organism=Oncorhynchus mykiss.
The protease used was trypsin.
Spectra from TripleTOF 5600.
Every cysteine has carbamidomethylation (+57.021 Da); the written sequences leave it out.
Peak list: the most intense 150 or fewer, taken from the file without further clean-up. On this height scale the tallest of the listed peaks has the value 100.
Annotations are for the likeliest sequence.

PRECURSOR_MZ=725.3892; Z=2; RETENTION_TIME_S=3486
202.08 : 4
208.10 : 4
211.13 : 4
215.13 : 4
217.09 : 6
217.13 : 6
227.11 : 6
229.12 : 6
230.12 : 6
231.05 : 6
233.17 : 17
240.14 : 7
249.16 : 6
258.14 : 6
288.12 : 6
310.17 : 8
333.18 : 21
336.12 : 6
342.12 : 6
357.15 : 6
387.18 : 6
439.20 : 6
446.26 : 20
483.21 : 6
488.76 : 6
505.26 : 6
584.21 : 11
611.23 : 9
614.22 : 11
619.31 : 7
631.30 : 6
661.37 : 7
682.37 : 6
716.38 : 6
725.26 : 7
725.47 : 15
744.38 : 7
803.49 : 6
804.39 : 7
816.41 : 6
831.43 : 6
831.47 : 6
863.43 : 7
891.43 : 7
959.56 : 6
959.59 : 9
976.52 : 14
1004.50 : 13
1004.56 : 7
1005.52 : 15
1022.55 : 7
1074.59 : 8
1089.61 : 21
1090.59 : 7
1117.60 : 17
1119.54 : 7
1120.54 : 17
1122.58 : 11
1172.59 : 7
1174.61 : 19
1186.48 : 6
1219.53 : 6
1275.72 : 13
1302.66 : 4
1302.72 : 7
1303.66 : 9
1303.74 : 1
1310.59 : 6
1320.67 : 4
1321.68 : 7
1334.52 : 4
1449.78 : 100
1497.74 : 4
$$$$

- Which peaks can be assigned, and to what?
  333.18 -> y3 +GEK; 446.26 -> y4 +I; 959.56 -> y8; 1074.59 -> y9 +D; 1302.72 -> y11 +LD; 744.38 -> b6; 891.43 -> b7 +F; 1004.50 -> b8 +I; 1117.60 -> b9 +I; 1174.61 -> b10 +G; 1303.66 -> b11 +E; 258.14 -> y2-18; 1172.59 -> y10-17; 233.17 -> a2; 976.52 -> a8; 1089.61 -> a9; 716.38 -> parent-18(2+); 1449.78 -> parent

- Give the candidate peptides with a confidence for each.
  1) FLDDRPFIIGEK - 0.99

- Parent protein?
  glutathione transferase (gstt1a, A0A060WR63), residues 153 to 164.

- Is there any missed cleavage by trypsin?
  None present.

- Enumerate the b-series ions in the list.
  b6, b7, b8, b9, b10 and b11.

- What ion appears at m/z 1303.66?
  m/z 1303.66 is due to b11, that is, the first 11 residues (FLDDRPFIIGE), charge 1+.